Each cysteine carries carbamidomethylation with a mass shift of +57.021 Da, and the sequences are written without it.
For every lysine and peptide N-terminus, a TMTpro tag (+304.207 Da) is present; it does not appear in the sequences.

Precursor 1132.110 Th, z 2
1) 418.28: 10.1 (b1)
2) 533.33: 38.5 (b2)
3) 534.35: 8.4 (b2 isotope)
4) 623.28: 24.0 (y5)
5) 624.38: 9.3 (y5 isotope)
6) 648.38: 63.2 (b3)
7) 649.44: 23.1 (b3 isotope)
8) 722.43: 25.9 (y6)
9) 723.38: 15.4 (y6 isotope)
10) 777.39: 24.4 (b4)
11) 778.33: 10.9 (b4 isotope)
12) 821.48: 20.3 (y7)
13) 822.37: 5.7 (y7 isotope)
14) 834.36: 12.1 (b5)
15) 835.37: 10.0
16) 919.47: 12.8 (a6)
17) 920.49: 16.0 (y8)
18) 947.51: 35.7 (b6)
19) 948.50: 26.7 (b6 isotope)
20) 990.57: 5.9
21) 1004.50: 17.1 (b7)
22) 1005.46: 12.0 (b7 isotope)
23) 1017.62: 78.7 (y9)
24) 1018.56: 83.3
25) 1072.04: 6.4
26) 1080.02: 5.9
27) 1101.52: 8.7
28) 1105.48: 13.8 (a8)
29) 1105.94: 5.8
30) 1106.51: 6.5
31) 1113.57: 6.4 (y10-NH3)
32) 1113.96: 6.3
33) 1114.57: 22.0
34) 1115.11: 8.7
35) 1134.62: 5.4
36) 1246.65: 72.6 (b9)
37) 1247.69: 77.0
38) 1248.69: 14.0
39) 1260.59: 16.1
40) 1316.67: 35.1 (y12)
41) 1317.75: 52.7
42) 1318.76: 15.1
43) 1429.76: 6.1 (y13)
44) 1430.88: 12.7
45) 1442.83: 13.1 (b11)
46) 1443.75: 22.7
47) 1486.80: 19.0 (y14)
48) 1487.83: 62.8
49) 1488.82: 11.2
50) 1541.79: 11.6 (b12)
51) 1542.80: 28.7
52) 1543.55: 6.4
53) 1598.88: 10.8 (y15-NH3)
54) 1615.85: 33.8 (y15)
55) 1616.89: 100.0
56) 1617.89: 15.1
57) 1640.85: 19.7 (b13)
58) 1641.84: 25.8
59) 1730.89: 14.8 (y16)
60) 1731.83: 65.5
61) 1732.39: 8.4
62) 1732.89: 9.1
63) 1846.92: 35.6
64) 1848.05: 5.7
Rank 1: LDDEGLGELPVVVGYLDR, almost certain
Molecular formula: C95[13C]7H164N22[15N]2O33 | Theoretical neutral mass: 2262.2068 Da | Share of listed intensity explained: 50% | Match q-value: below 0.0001 | From protein: Glutamine-dependent NAD(+) synthetase (nadE, A0A291Q706) | Position in protein: 76-93 | Organism: Streptomyces formicae | Measured neutral mass: 2262.205 Da | Order not fixed by the main ion series: E8-L9, G14-R18

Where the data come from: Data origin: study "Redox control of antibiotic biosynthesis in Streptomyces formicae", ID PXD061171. This one is from Streptomyces formicae. The sample: material: whole-cell biomass; medium: SFM agar; time: 5 days growth. Digestion was done with trypsin. Tandem mass spectra were obtained on Orbitrap Eclipse by means of CID fragmentation. Fragment tolerance: 0.5 m/z.